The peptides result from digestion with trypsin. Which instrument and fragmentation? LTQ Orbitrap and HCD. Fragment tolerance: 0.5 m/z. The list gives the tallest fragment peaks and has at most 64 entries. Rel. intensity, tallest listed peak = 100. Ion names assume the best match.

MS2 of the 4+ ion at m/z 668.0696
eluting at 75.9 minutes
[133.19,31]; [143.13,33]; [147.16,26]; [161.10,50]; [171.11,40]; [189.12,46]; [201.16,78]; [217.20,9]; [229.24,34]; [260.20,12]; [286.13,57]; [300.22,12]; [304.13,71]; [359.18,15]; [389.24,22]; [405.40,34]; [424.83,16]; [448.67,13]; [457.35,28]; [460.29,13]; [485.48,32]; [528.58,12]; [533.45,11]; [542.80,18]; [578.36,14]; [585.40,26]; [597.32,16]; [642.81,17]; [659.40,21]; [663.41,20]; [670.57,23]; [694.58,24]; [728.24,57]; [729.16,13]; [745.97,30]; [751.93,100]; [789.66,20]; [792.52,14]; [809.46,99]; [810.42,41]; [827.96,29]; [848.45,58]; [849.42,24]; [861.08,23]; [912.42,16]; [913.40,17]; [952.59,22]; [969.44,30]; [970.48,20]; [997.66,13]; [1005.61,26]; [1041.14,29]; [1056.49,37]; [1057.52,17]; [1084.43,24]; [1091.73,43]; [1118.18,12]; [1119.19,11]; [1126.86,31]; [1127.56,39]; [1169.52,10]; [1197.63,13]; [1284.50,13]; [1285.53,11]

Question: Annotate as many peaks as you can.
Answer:
ion	m/z
y20 3+	751.93
y7	809.46
b3	304.13
y19 3+	728.24
b3-H2O	286.13
a2	161.10
b2	189.12
y19 2+	1091.73
y7 iso1	810.42
b2-H2O	171.11
y9	1056.49
y7 2+	405.40
y8 2+	485.48
y20 2+	1126.86
y8	969.44
y22 3+	827.96
y18 2+	1041.14
y10 2+	585.40
y17 2+	1005.61
y1	147.16
y15 2+	861.08
a4	389.24
y21 3+	789.66
y8 iso1	970.48
y9 iso1	1057.52
y11 2+	642.81
y5	597.32
y3	359.18
y14 2+	792.52
y11	1284.50
y4	460.29
y2	260.20
y20-H2O 2+	1118.18
y11 iso1	1285.53
y10	1169.52

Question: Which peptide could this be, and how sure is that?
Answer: STDIATAC[+57.0215]EHSVLDLSC[+57.0215]PDHTVIK
Conf.: firm

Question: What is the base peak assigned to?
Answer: Ion: y20 3+. m/z: 751.93. Corresponds to the last 20 residues (ATACEHSVLDLSCPDHTVIK), charge 3+.

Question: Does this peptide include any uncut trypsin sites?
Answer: Zero missed sites.

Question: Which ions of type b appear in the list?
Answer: b2 and b3.